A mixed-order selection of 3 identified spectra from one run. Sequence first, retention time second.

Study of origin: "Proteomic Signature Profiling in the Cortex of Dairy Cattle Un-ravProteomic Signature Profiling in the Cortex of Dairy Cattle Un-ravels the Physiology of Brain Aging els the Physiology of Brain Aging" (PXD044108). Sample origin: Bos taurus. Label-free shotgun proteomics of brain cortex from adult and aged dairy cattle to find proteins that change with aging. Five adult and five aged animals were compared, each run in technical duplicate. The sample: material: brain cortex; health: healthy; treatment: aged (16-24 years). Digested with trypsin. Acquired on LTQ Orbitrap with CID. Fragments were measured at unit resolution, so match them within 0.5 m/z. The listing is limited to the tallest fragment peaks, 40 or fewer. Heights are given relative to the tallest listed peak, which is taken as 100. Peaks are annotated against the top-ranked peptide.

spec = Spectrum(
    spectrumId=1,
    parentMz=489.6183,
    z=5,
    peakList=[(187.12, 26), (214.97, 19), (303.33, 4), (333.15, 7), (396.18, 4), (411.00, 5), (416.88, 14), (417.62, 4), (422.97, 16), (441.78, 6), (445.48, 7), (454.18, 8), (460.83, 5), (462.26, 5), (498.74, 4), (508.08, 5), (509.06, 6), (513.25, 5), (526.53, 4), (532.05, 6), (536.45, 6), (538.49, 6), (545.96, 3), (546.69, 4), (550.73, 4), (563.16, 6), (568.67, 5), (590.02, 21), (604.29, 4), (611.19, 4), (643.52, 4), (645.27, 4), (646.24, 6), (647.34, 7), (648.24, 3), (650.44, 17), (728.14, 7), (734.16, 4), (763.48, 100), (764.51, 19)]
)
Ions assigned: 303.33 y3, 604.29 y6, 422.97 y12+++, 396.18 b3, 416.88 b6++, 590.02 b10++, 647.34 b11++
Candidate sequences: {"(-17.03)-QFHLHWGSSDDHGSEHSVDGVK": "very strong"}
Recorded at 92.9 min

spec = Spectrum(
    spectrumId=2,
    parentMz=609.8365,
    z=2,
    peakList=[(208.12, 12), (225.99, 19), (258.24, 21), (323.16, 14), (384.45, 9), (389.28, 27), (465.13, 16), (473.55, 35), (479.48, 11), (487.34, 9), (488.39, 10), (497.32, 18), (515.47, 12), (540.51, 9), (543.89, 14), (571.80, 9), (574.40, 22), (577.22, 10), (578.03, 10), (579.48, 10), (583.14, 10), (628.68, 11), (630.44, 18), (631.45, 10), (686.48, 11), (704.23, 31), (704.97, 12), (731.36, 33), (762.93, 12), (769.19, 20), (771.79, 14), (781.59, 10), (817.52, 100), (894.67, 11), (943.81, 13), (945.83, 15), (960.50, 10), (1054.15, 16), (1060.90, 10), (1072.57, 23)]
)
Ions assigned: 389.28 y3, 488.39 y4, 704.23 y6, 817.52 y7, 945.83 y8, 473.55 y8++, 574.40 y10++, 515.47 b5, 630.44 b6, 731.36 b7, 1072.57 b10, 686.48 y6-H2O, 497.32 b5-H2O, 258.24 y2-H2O or b5++, 631.45 b6 M+1
Candidate sequences: {"ASDKLDTVLEK": "very strong"}
Recorded at 69.9 min

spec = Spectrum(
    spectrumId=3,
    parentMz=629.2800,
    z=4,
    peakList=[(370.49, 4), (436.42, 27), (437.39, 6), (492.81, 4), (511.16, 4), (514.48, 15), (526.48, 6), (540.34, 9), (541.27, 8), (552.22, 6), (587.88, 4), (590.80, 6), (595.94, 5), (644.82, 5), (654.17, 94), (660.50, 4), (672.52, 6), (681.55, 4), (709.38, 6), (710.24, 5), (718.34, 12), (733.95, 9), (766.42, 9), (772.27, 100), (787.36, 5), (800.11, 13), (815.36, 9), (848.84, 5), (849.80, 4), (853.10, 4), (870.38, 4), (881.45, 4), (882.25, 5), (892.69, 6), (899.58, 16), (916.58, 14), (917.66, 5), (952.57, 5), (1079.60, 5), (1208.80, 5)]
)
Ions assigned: 681.55 y5, 881.45 y7, 952.57 y8, 654.17 y11++, 436.42 y11+++, 800.11 y13++, 733.95 y18+++, 772.27 y19+++, 815.36 y20+++, 672.52 b6, 916.58 b8, 1079.60 b9, 540.34 b9++, 1208.80 b10, 882.25 b15++, 766.42 y19-H2O+++, 526.48 b5-NH3, 899.58 b8-NH3
Candidate sequences: {"AEDAREEDYEPEKAEAEDYVR": "very strong"}
Recorded at 77.9 min